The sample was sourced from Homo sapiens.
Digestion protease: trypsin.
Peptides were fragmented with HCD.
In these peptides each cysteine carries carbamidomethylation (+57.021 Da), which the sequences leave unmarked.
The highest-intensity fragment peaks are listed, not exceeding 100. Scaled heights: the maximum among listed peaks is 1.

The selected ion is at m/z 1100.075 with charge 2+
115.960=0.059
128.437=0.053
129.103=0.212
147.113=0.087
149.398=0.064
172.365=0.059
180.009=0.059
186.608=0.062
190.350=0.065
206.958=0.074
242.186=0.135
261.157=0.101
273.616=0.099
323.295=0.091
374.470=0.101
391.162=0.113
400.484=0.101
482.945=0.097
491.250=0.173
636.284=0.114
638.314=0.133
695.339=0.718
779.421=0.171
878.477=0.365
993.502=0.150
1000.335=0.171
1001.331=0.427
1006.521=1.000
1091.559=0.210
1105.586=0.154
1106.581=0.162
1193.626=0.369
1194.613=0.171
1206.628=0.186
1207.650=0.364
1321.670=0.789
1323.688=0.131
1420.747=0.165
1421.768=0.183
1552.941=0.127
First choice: LKFNEFVN(deam)TVPTIGFNTEK (0.99)
Elemental formula: C102H155N23O31; Protein's organism: Homo sapiens; Order not shown by the fragments: L1-K2, F3-F6, P11-I13, N16-E18
Fragment assignments:
* 147.113 = y1
* 491.250 = y4
* 638.314 = y5
* 695.339 = y6
* 1006.521 = y9
* 1105.586 = y10
* 1206.628 = y11
* 1321.670 = y12
* 1420.747 = y13
* 242.186 = b2
* 779.421 = b6
* 878.477 = b7
* 993.502 = b8
* 1193.626 = b10
* 129.103 = y1-H2O
* 1091.559 = precursor-NH3++
* 391.162 = int FNE
* 1106.581 = y10 13C